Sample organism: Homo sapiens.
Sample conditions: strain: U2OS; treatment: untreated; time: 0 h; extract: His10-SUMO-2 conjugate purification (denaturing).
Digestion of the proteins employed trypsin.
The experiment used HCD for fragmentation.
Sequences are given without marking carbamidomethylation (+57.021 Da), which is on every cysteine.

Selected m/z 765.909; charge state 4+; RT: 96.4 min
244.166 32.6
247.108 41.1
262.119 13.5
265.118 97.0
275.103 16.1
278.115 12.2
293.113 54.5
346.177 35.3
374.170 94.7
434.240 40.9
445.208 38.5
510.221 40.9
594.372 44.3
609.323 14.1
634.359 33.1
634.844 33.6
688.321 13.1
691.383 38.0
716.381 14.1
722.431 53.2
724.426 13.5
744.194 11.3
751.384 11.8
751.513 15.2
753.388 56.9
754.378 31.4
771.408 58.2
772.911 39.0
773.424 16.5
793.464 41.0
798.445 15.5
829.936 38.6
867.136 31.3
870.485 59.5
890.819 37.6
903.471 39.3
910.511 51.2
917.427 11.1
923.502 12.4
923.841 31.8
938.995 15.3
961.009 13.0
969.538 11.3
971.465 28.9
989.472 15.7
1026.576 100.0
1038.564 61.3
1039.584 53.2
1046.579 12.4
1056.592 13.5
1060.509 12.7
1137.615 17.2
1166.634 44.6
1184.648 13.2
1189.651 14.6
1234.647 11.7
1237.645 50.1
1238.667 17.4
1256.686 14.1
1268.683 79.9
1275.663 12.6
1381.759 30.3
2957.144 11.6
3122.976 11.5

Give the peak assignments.
434.240: y3 | 634.359: y5 | 771.408: y6 | 870.485: y7 | 969.538: y8 | 1026.576: y9 | 1268.683: y11 | 634.844: y11(2+) | 1381.759: y12 | 691.383: y12(2+) | 772.911: y13(2+) | 829.936: y14(2+) | 903.471: y15(2+) | 938.995: y16(2+) | 923.502: y24(3+) | 293.113: b2 | 716.381: b6 | 1056.592: b9 | 1184.648: b10 | 754.378: y6-17 | 1137.615: y10-17 | 275.103: b2-18 | 374.170: b3-18 | 445.208: b4-18 | 910.511: b8-18 | 1038.564: b9-18 | 1166.634: b10-18 | 1237.645: b11-18 | 1238.667: b11-17 | 265.118: a2 | 262.119: int. FN | 278.115: int. NY | 594.372: int. PRVLQ | 722.431: int. PRVLQQ | 923.841: y24(3+) 13C

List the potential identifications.
#1 EYVAPRVLQQAFNYLNQGVVHSITWK, 0.99

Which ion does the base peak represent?
It is y9 at m/z 1026.576: the last 9 residues (GVVHSITWK), charge 1+.

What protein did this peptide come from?
Importin-8 (IPO8, O15397), residues 316 to 341.

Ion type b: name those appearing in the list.
b2, b6, b9 and b10.